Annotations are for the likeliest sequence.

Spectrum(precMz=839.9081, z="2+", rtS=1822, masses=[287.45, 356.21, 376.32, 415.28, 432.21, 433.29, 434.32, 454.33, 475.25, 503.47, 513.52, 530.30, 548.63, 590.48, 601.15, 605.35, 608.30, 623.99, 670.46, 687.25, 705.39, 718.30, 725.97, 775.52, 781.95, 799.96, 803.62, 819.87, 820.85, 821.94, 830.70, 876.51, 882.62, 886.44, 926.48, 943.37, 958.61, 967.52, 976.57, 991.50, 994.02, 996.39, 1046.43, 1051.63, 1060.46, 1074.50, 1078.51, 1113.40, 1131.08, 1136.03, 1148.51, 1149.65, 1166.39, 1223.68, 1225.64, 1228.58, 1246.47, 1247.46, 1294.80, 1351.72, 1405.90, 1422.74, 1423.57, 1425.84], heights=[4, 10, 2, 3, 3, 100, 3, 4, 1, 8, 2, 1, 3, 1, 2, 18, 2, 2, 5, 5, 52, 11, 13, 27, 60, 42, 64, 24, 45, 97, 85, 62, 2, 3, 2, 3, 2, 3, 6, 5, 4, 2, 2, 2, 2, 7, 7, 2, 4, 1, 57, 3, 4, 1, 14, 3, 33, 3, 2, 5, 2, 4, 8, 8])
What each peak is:
* 356.21 = b2-H3PO4
* 376.32 = y1
* 415.28 = y2-H2O
* 433.29 = y2
* 434.32 = y2 M+1
* 454.33 = b2
* 503.47 = b3-H3PO4
* 530.30 = y3-H2O
* 605.35 = y4
* 705.39 = b5-H3PO4
* 718.30 = y5
* 775.52 = y6
* 830.70 = precursor-H2O++
* 876.51 = y7
* 886.44 = b6-H2O
* 943.37 = b7-H2O
* 976.57 = b8-H3PO4
* 991.50 = y8
* 1046.43 = a8
* 1060.46 = y9-H2O
* 1074.50 = b8
* 1078.51 = y9
* 1148.51 = b10-H3PO4
* 1149.65 = b10-H3PO4 M+1
* 1225.64 = y10
* 1228.58 = b10-H2O
* 1246.47 = b10
* 1247.46 = b10 M+1
* 1294.80 = y11-H3PO4
Top candidate: [+229.1629]-GS[+79.9663]FSDTGLGDGK[+229.1629]
Estimated confidence: 99%
Modifications: a TMT 6/10/11-plex tag on the N-terminus, phosphorylation on S2 and a TMT 6/10/11-plex tag on K12 | Elemental formula: C63[13C]8H114N15[15N]2O27P | Calculated mass: 1677.8017 Da | Precursor error: -0.0 ppm | Intensity explained: 55% | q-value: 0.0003 | Protein match: Thyroid hormone receptor-associated protein 3 (THRAP3, Q9Y2W1) | Observed mass: 1677.802 Da | Residues whose order the peaks leave open: G1-S2, G9-D10

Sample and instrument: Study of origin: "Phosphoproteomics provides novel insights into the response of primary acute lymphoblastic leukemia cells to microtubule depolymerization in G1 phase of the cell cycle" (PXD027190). Derived from Homo sapiens. Conditions of this sample: strain: ALL-5 primary acute lymphoblastic leukemia cells; material: cells (G1 phase, elutriated); health: acute lymphoblastic leukemia; medium: Iscove's Modified Dulbecco's Medium with supplements; extract: phosphopeptide enriched (TiO2 and Fe-NTA). The digest was prepared with trypsin. The mass spectrometer used for acquisition was Orbitrap Fusion Lumos. Low-resolution MS/MS; allow 0.5 m/z on fragment masses.